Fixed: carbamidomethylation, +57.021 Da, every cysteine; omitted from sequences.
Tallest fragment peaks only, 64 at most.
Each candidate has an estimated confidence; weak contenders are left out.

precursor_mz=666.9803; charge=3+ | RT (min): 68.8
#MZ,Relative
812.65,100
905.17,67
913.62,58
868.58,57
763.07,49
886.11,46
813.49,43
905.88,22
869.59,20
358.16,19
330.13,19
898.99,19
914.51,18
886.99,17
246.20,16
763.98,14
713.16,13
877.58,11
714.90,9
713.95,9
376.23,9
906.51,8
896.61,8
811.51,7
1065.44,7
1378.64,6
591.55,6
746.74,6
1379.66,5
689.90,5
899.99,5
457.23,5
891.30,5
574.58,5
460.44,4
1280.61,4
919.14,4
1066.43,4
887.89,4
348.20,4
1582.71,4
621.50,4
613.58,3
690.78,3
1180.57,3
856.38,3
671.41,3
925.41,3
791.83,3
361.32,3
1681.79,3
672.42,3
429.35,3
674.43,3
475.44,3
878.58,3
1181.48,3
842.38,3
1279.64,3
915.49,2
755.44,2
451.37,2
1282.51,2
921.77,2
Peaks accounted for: 246.20 (y(2)+), 361.32 (y(3)+), 460.44 (y(7)++), 591.55 (y(9)++), 713.16 (y(11)++), 763.07 (y(12)++), 812.65 (y(13)++), 886.11 (y(14)++), 376.23 (b(2)+), 475.44 (b(3)+), 755.44 (b(11)++), 877.58 (b(13)++), 451.37 (y(7)-H2O++), 358.16 (b(2)-H2O+), 457.23 (b(3)-H2O+), 671.41 (b(5)-H2O+), 1378.64 (b(10)-H2O+), 689.90 (b(10)-H2O++), 868.58 (b(13)-H2O++), 348.20 (a(2)+), 1379.66 (b(10)-H2O+ M+1)
Putative IDs:
* (+42.01)-WFVVDEFDRCLEDVK (confidence 85%)
Precursor mass error: -0.1 ppm
Explained intensity: 46%
Cleavages seen: 9 of 14
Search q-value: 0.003
Species: Trypanosoma cruzi
Order not fixed by the main ion series: D5-E6, F7-D8, R9-L11, V14-K15

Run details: Sample from Trypanosoma cruzi Dm28c. The study looks for protein interactors of the mRNA export factors TcSub2 and TceIF4AIII in Trypanosoma cruzi, to find new parts of the trypanosome mRNA maturation and export machinery. Each bait purification is paired with a wild-type control purification. Sample conditions: strain: Dm28c; treatment: pull-down bait TcSub2. Cleavage enzyme: trypsin. The measurements were made on LTQ Orbitrap XL ETD. Expect fragment mass errors of up to 0.5 m/z.